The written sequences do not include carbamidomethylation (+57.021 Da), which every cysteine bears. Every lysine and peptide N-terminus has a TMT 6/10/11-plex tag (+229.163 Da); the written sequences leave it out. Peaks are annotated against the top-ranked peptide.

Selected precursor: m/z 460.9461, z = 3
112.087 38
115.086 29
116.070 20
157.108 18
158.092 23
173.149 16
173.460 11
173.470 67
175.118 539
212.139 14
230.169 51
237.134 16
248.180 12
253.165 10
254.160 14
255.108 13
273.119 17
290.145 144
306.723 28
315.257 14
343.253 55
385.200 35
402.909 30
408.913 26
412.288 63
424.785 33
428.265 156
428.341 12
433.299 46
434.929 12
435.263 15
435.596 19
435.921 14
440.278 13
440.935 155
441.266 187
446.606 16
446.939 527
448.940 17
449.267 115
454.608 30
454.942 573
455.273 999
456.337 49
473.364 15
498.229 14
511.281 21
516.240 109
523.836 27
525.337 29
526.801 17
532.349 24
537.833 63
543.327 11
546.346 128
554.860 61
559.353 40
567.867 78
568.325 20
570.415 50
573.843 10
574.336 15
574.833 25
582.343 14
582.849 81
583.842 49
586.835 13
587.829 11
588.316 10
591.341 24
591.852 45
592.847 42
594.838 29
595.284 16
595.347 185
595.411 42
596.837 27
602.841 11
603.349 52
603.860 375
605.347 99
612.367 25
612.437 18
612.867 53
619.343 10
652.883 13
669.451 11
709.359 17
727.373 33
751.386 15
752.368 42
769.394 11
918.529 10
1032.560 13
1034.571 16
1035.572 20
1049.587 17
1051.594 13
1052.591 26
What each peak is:
y1	175.118
y2	290.145
y4	516.240
y6	769.394
y6(2+)	385.200
b1	343.253
b2	456.337
b3	612.437
b3(2+)	306.723
b5(2+)	433.299
b7(2+)	546.346
b8(2+)	603.860
y1-H2O	157.108
y1-NH3	158.092
y2-NH3	273.119
y4-H2O	498.229
y6-H2O	751.386
y6-NH3	752.368
y8-NH3(2+)	511.281
b3-NH3	595.411
b5-NH3(2+)	424.785
b7-NH3(2+)	537.833
b8-NH3(2+)	595.347
a1	315.257
a2	428.341
prec-H2O(3+)	454.942
prec-NH3(3+)	455.273
RP internal	254.160
PRPED internal	595.284
imm(R-NH3)	112.087
whole tag	230.169
Best candidate: LLRPRPEDR
Posterior probability: 0.99
Formula: C57[13C]4H106N19[15N]O16
Error: -2.6 ppm
Intensity explained: 57%
Backbone bonds with an ion: 6 of 8
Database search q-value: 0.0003
Protein: calcium/calmodulin-dependent protein kinase (CTHT_0057770, G0SCM6)
Organism: Chaetomium thermophilum
Observed mass: 1379.816 Da

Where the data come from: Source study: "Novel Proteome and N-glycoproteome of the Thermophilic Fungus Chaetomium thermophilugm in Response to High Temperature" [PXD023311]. The origin of the sample is Thermochaetoides thermophila. Digestion: trypsin. Fragmentation by HCD; spectra measured on Q Exactive Plus.